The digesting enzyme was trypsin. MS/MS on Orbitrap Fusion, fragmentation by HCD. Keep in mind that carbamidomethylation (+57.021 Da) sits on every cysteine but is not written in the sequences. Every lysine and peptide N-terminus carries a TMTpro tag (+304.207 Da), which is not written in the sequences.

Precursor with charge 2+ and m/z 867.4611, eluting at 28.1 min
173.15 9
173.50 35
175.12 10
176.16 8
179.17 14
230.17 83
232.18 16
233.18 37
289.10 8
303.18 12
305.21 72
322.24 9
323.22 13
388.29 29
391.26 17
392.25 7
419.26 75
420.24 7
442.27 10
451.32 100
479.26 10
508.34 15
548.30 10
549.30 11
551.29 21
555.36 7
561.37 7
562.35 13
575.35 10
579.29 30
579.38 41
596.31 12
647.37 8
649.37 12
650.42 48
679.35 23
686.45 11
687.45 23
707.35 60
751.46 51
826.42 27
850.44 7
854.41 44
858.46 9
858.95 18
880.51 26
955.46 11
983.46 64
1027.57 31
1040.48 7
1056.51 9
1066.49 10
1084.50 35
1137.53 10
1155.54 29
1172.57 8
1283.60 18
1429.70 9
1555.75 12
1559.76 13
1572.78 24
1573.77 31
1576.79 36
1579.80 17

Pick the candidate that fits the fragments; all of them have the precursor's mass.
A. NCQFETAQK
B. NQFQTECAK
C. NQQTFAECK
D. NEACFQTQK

Best fit: A
Per candidate, the matched b and y ions number 14 for A, 3 for B, 3 for C and 6 for D.

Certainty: high
Peak identities:
ion	m/z
y1	451.32
y2	579.38
y3	650.42
y4	751.46
y5	880.51
y6	1027.57
b1	419.26
b2	579.29
b3	707.35
b4	854.41
b5	983.46
b6	1084.50
b7	1155.54
b8	1283.60
y2-H2O	561.37
y2-NH3	562.35
b6-H2O	1066.49
b7-H2O	1137.53
a1	391.26
a2	551.29
a3	679.35
a4	826.42
a5	955.46
a6	1056.51
parent-H2O(2+)	858.46
parent-NH3(2+)	858.95
int(CQ)	289.10
intact tag	305.21